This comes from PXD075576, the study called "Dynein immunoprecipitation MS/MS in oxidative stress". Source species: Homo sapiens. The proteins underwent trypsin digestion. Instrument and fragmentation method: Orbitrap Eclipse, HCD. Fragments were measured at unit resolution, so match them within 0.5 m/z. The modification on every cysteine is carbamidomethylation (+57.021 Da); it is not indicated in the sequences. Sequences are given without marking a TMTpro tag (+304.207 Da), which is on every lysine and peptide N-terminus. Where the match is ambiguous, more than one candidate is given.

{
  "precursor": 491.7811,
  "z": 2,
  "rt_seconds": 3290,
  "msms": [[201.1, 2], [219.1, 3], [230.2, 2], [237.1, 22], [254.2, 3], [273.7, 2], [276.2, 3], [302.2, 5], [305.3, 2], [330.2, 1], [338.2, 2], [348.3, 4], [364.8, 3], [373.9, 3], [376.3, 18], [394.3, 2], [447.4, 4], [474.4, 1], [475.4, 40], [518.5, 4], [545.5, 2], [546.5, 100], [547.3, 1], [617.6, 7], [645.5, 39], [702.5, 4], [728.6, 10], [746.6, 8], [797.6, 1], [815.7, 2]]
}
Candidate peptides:
1) AVAVTSM (confidence 0.98)
Precursor error: -1.3 ppm
Matched intensity: 88%
Cleavages seen: 5 of 6
Source protein: Cytoplasmic dynein 1 intermediate chain 2 (DYNC1I2, Q13409)
Residues: 431-437
Species: Homo sapiens
Precursor neutral mass: 981.548 Da
Ions assigned:
- y2-H2O, 219.1
- y2, 237.1
- y3, 338.2
- a1, 348.3
- b1, 376.3
- a2, 447.4
- b2, 475.4
- a3, 518.5
- b3, 546.5
- b3 isotope, 547.3
- a4, 617.6
- b4, 645.5
- b5-H2O, 728.6
- b5, 746.6